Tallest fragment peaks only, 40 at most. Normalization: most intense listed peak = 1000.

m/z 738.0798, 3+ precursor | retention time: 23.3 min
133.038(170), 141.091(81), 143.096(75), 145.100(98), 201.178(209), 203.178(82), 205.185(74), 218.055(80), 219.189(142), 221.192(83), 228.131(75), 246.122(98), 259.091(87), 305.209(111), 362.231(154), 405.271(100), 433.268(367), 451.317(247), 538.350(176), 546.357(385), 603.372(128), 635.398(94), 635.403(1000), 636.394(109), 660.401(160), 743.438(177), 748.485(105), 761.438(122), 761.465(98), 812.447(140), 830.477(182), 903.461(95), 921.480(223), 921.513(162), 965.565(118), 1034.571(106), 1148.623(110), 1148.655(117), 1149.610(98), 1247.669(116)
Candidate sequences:
1) (itraq8)-GALGGTC(cam)LNVGC(cam)IPSK(itraq8) - very high, 99%
Modifications: an iTRAQ 8-plex tag on the N-terminus, carbamidomethylation on C7, carbamidomethylation on C12 and an iTRAQ 8-plex tag on K16
Calculated monoisotopic mass: 2211.1965 Da
Error: +9.5 ppm
Backbone bonds with an ion: 14 of 15
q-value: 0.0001
Neutral mass: 2211.218 Da
Assigned peaks: y1 = 451.317; y2 = 538.350; y3 = 635.403; y4 = 748.485; b1 = 362.231; b2 = 433.268; b3 = 546.357; b4 = 603.372; b5 = 660.401; b6 = 761.438; b7 = 921.480; b8 = 1034.571; b9 = 1148.623; b10 = 1247.669; b6-H2O = 743.438; b7-H2O = 903.461; a2 = 405.271

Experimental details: Sampled organism(s): Arachis hypogaea. Enzyme used for proteolysis: trypsin. The measurements were made on TripleTOF 5600.